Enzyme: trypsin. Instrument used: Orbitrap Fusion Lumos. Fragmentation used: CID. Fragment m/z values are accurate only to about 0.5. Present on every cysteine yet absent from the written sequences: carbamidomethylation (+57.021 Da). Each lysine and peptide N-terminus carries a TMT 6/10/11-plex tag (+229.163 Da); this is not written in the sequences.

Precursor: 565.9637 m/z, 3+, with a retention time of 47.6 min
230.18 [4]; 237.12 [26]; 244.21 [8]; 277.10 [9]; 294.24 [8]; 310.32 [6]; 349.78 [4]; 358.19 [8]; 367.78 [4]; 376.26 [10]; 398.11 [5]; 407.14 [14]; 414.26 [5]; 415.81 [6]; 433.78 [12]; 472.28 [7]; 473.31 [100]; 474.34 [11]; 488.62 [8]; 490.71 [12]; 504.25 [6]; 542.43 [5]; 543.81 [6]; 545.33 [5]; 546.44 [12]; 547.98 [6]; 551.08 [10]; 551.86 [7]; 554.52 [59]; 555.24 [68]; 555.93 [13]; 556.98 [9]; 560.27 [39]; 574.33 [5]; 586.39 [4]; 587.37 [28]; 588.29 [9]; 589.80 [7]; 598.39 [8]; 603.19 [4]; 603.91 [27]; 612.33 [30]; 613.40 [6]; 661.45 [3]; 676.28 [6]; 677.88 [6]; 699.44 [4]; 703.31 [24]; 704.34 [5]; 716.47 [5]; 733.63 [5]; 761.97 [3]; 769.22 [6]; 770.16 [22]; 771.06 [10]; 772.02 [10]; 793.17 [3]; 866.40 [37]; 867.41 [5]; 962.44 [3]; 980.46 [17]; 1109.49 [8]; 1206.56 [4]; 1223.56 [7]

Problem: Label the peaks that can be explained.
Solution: y1 +K at 376.26 | y2 +P at 473.31 | y2^2 at 237.12 | y3 +N at 587.37 | y3^2 at 294.24 | y4 +E at 716.47 | y5^2 +N at 415.81 | b2 +AI at 414.26 | b3 +C at 574.33 | b4 +E at 703.31 | b5 +Y at 866.40 | b5^2 at 433.78 | b6 +N at 980.46 | b6^2 at 490.71 | b7 +E at 1109.49 | b7^2 at 555.24 | b8 +N at 1223.56 | b8^2 at 612.33 | y1-18 at 358.19 | y4-17 at 699.44 | b6-18 at 962.44 | b8-17 at 1206.56 | b7-18^2 or a3 at 546.44 | p-18^3 at 560.27 | y2+i at 474.34 | y3+i at 588.29 | b4+i at 704.34 | b5+i at 867.41

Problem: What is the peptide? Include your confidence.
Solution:
  AICEYNENPK: 99%

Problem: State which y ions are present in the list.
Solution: y1, y2, y3, y4 and y5.